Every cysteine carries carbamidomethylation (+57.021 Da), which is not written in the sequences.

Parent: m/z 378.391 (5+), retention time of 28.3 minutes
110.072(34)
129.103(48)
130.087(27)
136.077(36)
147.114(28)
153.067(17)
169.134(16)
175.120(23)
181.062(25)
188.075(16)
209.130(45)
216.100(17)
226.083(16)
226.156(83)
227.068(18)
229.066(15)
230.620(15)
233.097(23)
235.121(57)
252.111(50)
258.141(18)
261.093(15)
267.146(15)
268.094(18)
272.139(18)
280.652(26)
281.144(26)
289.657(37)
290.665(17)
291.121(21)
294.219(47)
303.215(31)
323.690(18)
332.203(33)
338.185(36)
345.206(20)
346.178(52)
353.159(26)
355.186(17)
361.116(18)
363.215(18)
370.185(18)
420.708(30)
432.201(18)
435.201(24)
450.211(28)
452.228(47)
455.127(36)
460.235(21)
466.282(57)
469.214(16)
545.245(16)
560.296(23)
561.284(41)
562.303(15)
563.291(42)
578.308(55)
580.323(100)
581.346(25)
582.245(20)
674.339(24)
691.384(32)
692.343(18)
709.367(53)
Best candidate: KPHNTIQDNMENYRK (secure)
Mods: none
Theoretical neutral mass: 1886.9057 Da
Bond coverage: 9 of 14
Residues whose order the peaks leave open: K1-P2, N4-T5, I6-N9
Labelled peaks:
147.114 y1
303.215 y2
466.282 y3
580.323 y4
290.665 y4++
709.367 y5
355.186 y5++
420.708 y6++
226.156 b2
363.215 b3
578.308 b5
289.657 b5++
129.103 y1-H2O
130.087 y1-NH3
563.291 y4-NH3
692.343 y5-NH3
346.178 y5-H2O++
469.214 y7-NH3++
209.130 b2-NH3
345.206 b3-H2O
460.235 b4-NH3
230.620 b4-NH3++
560.296 b5-H2O
561.284 b5-NH3
280.652 b5-H2O++
281.144 b5-NH3++
216.100 NT internal
233.097 ME-CO internal
235.121 PH internal
252.111 HN internal
261.093 ME internal
353.159 HNT internal
450.211 PHNT internal
110.072 imm. H
136.077 imm. Y

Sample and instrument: The sample was taken from Homo sapiens. Protein digestion was performed with trypsin. MS2 fragmentation method: HCD.